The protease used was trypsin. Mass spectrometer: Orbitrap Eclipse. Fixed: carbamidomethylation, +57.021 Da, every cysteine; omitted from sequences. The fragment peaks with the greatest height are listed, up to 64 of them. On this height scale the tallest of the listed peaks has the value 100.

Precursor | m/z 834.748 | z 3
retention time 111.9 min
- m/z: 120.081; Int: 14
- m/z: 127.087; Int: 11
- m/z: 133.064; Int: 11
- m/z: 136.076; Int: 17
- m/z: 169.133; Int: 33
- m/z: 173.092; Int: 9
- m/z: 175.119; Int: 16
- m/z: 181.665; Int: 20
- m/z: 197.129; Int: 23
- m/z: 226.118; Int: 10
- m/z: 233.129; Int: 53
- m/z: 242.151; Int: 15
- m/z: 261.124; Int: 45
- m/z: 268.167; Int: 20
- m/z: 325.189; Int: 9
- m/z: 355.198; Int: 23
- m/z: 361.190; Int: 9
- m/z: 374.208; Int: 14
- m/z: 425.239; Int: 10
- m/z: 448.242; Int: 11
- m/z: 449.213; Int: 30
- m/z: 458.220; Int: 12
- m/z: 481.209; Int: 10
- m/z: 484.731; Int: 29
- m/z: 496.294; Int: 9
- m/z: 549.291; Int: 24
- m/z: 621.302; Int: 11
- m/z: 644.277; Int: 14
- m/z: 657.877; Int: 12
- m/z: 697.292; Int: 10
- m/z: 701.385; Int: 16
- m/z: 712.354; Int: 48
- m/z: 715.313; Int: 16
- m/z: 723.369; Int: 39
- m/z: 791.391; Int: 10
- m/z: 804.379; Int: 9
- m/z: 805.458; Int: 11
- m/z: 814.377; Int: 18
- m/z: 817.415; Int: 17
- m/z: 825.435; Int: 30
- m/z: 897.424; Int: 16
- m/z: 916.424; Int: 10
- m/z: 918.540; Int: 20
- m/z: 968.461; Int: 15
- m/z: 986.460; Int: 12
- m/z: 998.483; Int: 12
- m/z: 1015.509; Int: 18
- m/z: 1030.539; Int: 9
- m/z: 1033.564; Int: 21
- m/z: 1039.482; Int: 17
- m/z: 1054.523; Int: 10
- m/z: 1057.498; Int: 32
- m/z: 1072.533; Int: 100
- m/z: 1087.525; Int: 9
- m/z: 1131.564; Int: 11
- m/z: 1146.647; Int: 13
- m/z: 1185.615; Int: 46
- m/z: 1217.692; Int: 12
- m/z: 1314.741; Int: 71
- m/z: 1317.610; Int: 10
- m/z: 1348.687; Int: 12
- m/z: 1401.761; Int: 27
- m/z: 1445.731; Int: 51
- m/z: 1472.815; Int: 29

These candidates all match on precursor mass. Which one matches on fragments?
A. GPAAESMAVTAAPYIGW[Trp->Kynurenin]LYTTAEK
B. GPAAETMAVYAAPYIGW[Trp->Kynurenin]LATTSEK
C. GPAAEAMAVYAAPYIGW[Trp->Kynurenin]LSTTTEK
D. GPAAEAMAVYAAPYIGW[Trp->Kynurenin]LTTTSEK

A.

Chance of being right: 90%
Peaks accounted for: 1072.533: y9, 233.129: int(PY-CO), 1445.731: y12, 712.354: y6, 1185.615: y10, 261.124: int(PY), 723.369: y12 2+, 1057.498: b12, 825.435: y7, 549.291: y5, 1015.509: y8, 814.377: b9, 1039.482: b12-H2O, 136.076: Y immonium, 897.424: b10-H2O, 715.313: b8, 968.461: b11-H2O, 374.208: int(PYI), 644.277: b7, 998.483: y8-NH3, 986.460: b11, 1348.687: y11, 621.302: int(PYIGW[Trp->Kynurenin]), 448.242: y4, 127.087: a2, 697.292: b8-H2O, 1317.610: b14, 1054.523: y9-H2O, 226.118: b3, 173.092: int(TA)